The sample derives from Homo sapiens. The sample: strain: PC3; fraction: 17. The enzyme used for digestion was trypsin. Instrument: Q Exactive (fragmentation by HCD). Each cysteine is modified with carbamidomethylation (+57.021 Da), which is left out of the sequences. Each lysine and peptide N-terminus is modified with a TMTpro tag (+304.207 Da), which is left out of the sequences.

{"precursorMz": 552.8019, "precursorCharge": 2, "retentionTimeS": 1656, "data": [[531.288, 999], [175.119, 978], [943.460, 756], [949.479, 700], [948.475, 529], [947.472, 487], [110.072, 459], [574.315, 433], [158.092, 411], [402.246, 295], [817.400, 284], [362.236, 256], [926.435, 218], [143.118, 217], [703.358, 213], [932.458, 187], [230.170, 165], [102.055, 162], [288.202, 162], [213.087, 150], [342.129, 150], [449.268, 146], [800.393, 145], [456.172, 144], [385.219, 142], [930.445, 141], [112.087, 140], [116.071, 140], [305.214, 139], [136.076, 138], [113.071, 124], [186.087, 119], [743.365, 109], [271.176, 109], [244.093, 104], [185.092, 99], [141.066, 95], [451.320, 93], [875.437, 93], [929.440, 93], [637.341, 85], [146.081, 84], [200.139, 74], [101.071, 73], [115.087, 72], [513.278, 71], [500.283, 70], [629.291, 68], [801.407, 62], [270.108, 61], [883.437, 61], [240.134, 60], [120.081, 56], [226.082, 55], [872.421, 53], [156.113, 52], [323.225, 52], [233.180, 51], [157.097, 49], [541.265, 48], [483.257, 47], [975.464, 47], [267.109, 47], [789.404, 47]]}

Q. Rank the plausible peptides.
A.
1. GPDENIR (prob. 0.95)

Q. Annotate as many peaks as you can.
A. E immonium = 102.055; R-NH3 immonium = 112.087; y1-NH3 = 158.092; y1 = 175.119; y2-NH3 = 271.176; y2 = 288.202; cleaved tag = 305.214; int PDE = 342.129; b1 = 362.236; y3-NH3 = 385.219; y3 = 402.246; int PDEN = 456.172; y4-H2O = 513.278; y4 = 531.288; b3 = 574.315; y5-NH3 = 629.291; b4 = 703.358; y6 = 743.365; a5 = 789.404; b5 = 817.400

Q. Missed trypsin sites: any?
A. Missed cleavages: none.

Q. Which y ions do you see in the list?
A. y1, y2, y3, y4 and y6.

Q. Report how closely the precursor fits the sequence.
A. From the calculated m/z, 552.8021, an error of -0.3 ppm follows.